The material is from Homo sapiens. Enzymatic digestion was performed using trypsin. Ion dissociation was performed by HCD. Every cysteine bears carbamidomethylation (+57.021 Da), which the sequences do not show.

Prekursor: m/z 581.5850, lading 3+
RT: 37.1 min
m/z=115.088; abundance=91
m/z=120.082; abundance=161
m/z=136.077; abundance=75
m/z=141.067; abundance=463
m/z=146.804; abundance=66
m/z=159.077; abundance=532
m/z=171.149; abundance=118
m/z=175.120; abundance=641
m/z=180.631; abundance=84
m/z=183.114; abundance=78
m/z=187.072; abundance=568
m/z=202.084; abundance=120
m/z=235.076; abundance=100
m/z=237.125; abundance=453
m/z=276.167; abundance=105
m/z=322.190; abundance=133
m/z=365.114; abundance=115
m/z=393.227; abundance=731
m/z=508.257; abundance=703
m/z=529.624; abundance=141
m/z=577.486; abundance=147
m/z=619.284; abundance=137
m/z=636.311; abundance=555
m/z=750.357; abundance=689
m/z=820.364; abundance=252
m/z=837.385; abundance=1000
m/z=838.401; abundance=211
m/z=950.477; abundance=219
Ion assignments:
  175.120 y1 +R
  322.190 y2 +F
  393.227 y3 +A
  508.257 y4 +D
  636.311 y5 +Q
  750.357 y6 +N
  837.385 y7 +S
  950.477 y8 +L
  187.072 b2 +AD
  619.284 y5-NH3
  820.364 y7-NH3
  159.077 a2
  202.084 SN internal
  235.076 SM(+15.99) internal
  120.082 Imm-F
Sequences that fit:
* ADSNGNSM(+15.99)LSNQDAFR: 99%
Mods: oxidation on M8; Formula: C68H107N23O29S; Calculated monoisotopic mass: 1741.7326 Da; Mass error: +0.3 ppm; Bonds covered: 9 of 15; Species: Homo sapiens